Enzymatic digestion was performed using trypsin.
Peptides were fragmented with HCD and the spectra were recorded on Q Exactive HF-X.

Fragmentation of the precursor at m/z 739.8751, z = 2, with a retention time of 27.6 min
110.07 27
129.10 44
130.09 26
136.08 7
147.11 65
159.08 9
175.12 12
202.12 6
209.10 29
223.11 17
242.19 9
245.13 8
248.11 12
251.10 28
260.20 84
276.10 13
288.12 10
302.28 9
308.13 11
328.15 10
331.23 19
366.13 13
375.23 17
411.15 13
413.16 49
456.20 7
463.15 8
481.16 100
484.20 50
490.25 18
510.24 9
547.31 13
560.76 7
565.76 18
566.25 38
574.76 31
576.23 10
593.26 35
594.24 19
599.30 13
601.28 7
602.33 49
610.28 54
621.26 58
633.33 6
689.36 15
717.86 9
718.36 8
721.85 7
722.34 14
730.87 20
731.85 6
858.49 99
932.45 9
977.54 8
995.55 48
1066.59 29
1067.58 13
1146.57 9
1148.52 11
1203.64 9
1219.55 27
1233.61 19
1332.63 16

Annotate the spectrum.
147.11 y1 +K
260.20 y2 +L
331.23 y3 +A
547.31 y5 +SE
858.49 y8 +PTL
995.55 y9 +H
1066.59 y10 +A
1203.64 y11 +H
602.33 y11++
689.36 y12++ +C[Propionamide]
276.10 b2 +TC[Propionamide]
413.16 b3 +H
484.20 b4 +A
621.26 b5 +H
932.45 b8 +PTL
510.24 b9++ +S
1148.52 b10 +E
574.76 b10++
1219.55 b11 +A
610.28 b11++
1332.63 b12 +L
129.10 y1-H2O
130.09 y1-NH3
242.19 y2-H2O
977.54 y9-H2O
565.76 b10-H2O++
601.28 b11-H2O++
248.11 a2
456.20 a4
593.26 a5
730.87 p-H2O++
209.10 internal-HA
288.12 internal-SEA
599.30 internal-PTLSEA
110.07 imm. H

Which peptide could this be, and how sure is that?
TC[Propionamide]HAHPTLSEALK, fairly high, 90%

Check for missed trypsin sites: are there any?
There are none.

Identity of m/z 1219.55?
You are looking at b11 at m/z 1219.55, which corresponds to the first 11 residues (TCHAHPTLSEA), charge 1+.

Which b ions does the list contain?
b2, b3, b4, b5, b8, b9, b10, b11 and b12.

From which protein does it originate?
Dihydrolipoyl dehydrogenase (GCSL, D8LBF4), residues 477 to 489.